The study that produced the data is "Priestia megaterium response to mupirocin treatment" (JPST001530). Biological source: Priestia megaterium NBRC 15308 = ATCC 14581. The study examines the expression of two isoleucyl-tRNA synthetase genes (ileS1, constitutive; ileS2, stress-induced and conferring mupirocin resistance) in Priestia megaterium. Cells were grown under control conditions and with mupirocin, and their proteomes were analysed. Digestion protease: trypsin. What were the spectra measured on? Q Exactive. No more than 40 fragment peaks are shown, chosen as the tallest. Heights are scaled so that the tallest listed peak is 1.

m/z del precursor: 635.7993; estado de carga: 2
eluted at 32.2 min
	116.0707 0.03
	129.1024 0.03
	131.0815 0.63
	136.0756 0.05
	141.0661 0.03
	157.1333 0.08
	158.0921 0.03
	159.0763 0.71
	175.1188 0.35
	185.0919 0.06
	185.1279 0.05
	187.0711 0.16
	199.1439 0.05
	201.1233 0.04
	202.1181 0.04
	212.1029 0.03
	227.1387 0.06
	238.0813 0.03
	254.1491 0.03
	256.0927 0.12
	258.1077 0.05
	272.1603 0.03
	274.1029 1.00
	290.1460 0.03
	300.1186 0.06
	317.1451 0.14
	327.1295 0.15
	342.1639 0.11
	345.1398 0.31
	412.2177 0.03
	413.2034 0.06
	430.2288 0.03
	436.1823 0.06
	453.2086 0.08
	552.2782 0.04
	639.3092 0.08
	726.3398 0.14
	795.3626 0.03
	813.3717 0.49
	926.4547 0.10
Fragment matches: 175.1188 y1; 290.1460 y2; 453.2086 y3; 552.2782 y4; 639.3092 y5; 726.3398 y6; 813.3717 y7; 926.4547 y8; 159.0763 b2; 274.1029 b3; 345.1398 b4; 158.0921 y1-NH3; 436.1823 y3-NH3; 795.3626 y7-H2O; 141.0661 b2-H2O; 256.0927 b3-H2O; 327.1295 b4-H2O; 131.0815 a2; 317.1451 a4; 157.1333 int. AI-CO; 185.1279 int. AI; 187.0711 int. AD; 201.1233 int. IS; 254.1491 int. AIS-H2O; 258.1077 int. ADA; 272.1603 int. AIS; 136.0756 Imm-Y
Match: SADAISSSVYDR
Est. probability: 0.99
Chemical formula: C52H83N15O22
Intensity explained: 89%
Cleavages seen: 10 of 11
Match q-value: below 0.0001
Protein's organism: Priestia megaterium
Measured neutral mass: 1269.584 Da